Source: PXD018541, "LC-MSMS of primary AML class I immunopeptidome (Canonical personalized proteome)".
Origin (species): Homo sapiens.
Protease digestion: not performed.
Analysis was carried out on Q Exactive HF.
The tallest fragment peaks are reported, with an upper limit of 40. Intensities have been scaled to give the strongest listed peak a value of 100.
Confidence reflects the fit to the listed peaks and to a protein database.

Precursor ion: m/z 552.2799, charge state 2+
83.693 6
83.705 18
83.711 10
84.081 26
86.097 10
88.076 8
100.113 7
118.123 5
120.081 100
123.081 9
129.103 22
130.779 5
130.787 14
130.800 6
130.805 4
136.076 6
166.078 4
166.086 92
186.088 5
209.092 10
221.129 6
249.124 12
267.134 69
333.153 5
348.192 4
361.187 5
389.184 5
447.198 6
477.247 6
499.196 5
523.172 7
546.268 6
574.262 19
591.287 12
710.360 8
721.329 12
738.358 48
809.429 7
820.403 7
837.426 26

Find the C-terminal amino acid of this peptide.
It is phenylalanine (F).

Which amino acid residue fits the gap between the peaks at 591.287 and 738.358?
Observed 147.071, residue mass 147.068, matched to phenylalanine (F).

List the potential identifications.
KYNANFVTF
Confidence: 0.99

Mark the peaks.
y1 (166.086) | y2 (267.134) | b4 (477.247) | b5 (591.287) | b6 (738.358) | b7 (837.426) | y2-H2O (249.124) | y3-H2O (348.192) | b3-NH3 (389.184) | b5-NH3 (574.262) | b6-NH3 (721.329) | b7-NH3 (820.403) | a6 (710.360) | a7 (809.429) | internal NA (186.088) | internal ANF (333.153) | internal NFV (361.187) | internal NANF (447.198) | imm K-NH3 (84.081) | imm F (120.081) | imm Y (136.076)

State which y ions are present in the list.
y1 and y2.

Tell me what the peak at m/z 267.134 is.
m/z 267.134: y2, the last 2 residues (TF), charge 1+.